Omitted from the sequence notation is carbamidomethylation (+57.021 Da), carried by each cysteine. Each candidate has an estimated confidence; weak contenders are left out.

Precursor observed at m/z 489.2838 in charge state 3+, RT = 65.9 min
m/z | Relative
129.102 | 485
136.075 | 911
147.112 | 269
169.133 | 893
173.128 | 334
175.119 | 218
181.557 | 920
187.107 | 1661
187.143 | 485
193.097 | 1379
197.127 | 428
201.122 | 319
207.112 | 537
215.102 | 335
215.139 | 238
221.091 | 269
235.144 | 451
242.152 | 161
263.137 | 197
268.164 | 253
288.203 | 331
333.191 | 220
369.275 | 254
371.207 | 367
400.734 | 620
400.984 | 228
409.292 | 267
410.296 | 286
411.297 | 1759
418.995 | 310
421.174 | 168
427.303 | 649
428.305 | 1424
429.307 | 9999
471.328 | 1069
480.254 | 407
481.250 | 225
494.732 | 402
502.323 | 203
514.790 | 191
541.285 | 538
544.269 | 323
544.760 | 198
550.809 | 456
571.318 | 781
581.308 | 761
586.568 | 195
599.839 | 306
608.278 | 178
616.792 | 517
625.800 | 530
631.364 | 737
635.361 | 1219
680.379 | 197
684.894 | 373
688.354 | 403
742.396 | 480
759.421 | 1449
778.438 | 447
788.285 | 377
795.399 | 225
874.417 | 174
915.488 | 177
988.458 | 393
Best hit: PVAVALDTKGPEIR
ID confidence: almost certain, 99%
Alternatives: none
Mods: none | Chemical formula: C65H112N18O20 | Bond coverage: 9 of 13 | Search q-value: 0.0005 | Protein: Pyruvate kinase PKM (Pkm, P52480) | Location: 107-120 | Taxon: Mus musculus | Neutral mass: 1464.830 Da
Fragment annotation: 635.361 -> y12²⁺ | 169.133 -> a2 | 571.318 -> y5 | 581.308 -> b12-NH3²⁺ | 400.734 -> y7²⁺ | 197.127 -> b2 | 684.894 -> y13²⁺ | 288.203 -> y2 | 599.839 -> y11²⁺ | 268.164 -> b3 | 175.119 -> y1 | 514.790 -> y9²⁺ | 915.488 -> y8

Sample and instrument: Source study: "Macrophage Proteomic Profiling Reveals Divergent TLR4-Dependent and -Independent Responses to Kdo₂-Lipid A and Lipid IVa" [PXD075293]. Sample source (organism): Mus musculus. Experimental condition: strain: immortalized bone-marrow-derived macrophages (iBMDM); material: cells; genotype: AOAH knockout; treatment: Pam3CSK4 priming then transfected Kdo2-lipid A (double stimulation); time: 6 h priming then 24 h transfection. The digesting enzyme was trypsin. Setup: LTQ Orbitrap Elite, HCD.